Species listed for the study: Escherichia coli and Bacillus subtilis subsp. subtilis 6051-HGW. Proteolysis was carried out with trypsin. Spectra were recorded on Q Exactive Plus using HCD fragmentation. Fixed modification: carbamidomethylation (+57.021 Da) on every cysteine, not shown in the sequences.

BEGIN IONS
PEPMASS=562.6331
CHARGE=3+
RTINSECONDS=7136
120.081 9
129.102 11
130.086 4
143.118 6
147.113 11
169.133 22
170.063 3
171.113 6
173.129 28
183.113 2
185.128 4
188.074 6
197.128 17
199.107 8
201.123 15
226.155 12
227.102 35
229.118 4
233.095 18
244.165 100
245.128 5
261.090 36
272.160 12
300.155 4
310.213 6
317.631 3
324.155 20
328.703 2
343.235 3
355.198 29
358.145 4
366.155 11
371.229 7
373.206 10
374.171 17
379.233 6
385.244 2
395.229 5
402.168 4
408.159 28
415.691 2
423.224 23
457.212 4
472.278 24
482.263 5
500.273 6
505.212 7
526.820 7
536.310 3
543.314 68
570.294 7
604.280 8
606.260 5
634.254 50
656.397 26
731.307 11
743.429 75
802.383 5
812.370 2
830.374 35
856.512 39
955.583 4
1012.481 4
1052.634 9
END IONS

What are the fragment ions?
147.113 y(1), 244.165 y(2), 373.206 y(3), 472.278 y(4), 543.314 y(5), 272.160 y(5)^2+, 656.397 y(6), 328.703 y(6)^2+, 743.429 y(7), 856.512 y(8), 955.583 y(9), 1052.634 y(10), 526.820 y(10)^2+, 261.090 b(2), 408.159 b(3), 505.212 b(4), 634.254 b(5), 731.307 b(6), 830.374 b(7), 129.102 y(1)-H2O, 130.086 y(1)-NH3, 226.155 y(2)-H2O, 355.198 y(3)-H2O, 812.370 b(7)-H2O, 1012.481 b(9)-H2O, 233.095 a(2), 606.260 a(5), 802.383 a(7), 143.118 internal-AV-CO, 169.133 internal-PV-CO, 171.113 internal-AV, 173.129 internal-IS-CO, 183.113 internal-IS-H2O, 185.128 internal-IA, 197.128 internal-PV, 199.107 internal-PE-CO, 201.123 internal-IS, 227.102 internal-PE, 229.118 internal-VE, 245.128 internal-FP, 300.155 internal-AVE, 310.213 internal-PVI, 324.155 internal-PEP, 371.229 internal-SIAV, 374.171 internal-EFP, 385.244 internal-ISIA, 423.224 internal-PEPV, 536.310 internal-PEPVI, 120.081 imm(F)

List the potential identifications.
MEFPEPVISIAVEPK
Certainty: 99%
Could also be: none found

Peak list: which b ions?
b2, b3, b4, b5, b6 and b7.

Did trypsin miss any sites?
Missed cleavages: none.